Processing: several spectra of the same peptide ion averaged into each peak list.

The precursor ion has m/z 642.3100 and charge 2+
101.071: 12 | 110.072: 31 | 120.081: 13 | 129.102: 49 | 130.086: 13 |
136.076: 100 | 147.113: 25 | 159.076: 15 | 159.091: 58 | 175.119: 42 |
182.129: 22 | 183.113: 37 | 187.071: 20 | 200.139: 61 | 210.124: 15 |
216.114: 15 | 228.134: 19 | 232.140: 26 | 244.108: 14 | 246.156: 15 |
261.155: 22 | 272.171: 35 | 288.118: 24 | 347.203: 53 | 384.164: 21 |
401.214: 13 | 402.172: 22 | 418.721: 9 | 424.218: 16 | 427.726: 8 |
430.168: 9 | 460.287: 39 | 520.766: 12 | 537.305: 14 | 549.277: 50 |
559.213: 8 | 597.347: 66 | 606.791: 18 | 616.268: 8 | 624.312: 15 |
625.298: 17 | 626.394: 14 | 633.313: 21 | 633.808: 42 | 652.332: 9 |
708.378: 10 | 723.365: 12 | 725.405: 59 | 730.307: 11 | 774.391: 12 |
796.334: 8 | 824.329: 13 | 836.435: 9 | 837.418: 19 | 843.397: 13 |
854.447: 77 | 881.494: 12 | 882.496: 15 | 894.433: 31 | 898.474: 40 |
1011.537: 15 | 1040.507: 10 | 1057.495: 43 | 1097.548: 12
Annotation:
| m/z | ion |
|---|---|
| 175.12 | y1 +R |
| 246.16 | y2 +A |
| 347.20 | y3 +T |
| 460.29 | y4 +I |
| 597.35 | y5 +H |
| 725.41 | y6 +Q |
| 854.45 | y7 +E |
| 427.73 | y7++ |
| 520.77 | y8++ +W |
| 1097.55 | y9 +G |
| 549.28 | y9++ |
| 606.79 | y10++ +D |
| 187.07 | b2 +AD |
| 430.17 | b4 +GW |
| 559.21 | b5 +E |
| 824.33 | b7 +QH |
| 708.38 | y6-NH3 |
| 836.44 | y7-H2O |
| 837.42 | y7-NH3 |
| 418.72 | y7-H2O++ |
| 159.08 | a2 |
| 402.17 | a4 |
| 796.33 | a7 |
| 216.11 | GW-CO internal |
| 244.11 | GW internal |
| 101.07 | imm Q |
| 110.07 | imm H |
| 159.09 | imm W |
Best hit: ADGWEQHITAR [confident]
Modifications: none; Calculated mass: 1282.6054 Da; Explained intensity: 45%; Taxon: Escherichia coli

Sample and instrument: Origin (species): Escherichia coli. The spectra were recorded with HCD fragmentation.